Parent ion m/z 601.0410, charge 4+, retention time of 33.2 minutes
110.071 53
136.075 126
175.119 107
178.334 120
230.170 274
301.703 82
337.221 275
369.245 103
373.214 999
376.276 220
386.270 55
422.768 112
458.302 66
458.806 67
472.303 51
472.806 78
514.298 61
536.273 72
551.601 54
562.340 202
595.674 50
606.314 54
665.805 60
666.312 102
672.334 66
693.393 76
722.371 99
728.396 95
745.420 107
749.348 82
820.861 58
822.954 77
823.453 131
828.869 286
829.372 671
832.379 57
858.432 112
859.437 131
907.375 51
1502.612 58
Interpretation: (+229.16)-RPFDPNDRC(+57.02)YEC(+57.02)GEK(+229.16) (90%)
PTMs: a TMT 6/10/11-plex tag on the N-terminus, carbamidomethylation on C9, carbamidomethylation on C12 and a TMT 6/10/11-plex tag on K15; Elemental formula: C96[13C]8H159N27[15N]2O32S2; Monoisotopic mass: 2400.1356 Da; Explained intensity: 46%; Bond coverage: 6 of 14; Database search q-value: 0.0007; Neutral mass: 2400.135 Da
Annotated peaks: 376.28 = y1; 562.34 = y3; 722.37 = y4; 665.81 = y8++; 828.87 = y11++; 386.27 = b1; 745.42 = b4; 373.21 = b4++; 536.27 = b7++; 728.40 = b4-NH3; 136.08 = immonium Y; 230.17 = intact tag

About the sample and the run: Organism(s): Homo sapiens. Sample details: material: cultured cells. Proteins were subjected to digestion with trypsin. These are HCD spectra acquired on Orbitrap Fusion Lumos.